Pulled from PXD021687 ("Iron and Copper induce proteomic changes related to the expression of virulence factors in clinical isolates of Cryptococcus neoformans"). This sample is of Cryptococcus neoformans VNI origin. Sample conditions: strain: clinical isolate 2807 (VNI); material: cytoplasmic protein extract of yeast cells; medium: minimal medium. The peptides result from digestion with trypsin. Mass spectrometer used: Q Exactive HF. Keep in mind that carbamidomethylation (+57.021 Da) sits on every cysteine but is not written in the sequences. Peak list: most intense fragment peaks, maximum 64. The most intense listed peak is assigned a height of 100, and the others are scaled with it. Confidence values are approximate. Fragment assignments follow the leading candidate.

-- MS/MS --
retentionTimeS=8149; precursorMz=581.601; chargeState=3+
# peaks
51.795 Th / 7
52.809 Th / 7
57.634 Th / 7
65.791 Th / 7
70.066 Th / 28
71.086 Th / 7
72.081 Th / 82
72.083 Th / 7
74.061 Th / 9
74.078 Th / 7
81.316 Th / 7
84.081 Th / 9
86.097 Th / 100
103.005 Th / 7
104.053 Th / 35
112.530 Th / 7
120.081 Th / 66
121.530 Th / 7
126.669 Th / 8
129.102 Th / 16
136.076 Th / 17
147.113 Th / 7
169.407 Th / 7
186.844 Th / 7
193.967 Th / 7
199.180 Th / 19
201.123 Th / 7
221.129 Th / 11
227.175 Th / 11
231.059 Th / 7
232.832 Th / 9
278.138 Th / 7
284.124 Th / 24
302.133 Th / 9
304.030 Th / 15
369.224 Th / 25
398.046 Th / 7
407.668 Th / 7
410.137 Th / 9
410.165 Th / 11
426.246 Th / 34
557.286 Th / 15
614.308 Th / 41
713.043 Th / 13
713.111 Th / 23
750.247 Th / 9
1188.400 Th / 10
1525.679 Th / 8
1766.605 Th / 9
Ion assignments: 72.081 (imm(V)), 120.081 (imm(F)), 614.308 (y6), 104.053 (imm(M)), 426.246 (y4), 70.066 (imm(P)), 369.224 (y3), 284.124 (b3-H2O), 136.076 (imm(Y)), 557.286 (y5), 302.133 (b3), 74.061 (imm(T)), 410.137 (internal MDY), 201.123 (internal VT)
ID: DSVMDYVTAFGMGPPR
Match probability: 0.90
Explained intensity: 49%; Cleavages seen: 5 of 15; Residues whose order the peaks leave open: D1-V3, M4-F10, P14-R16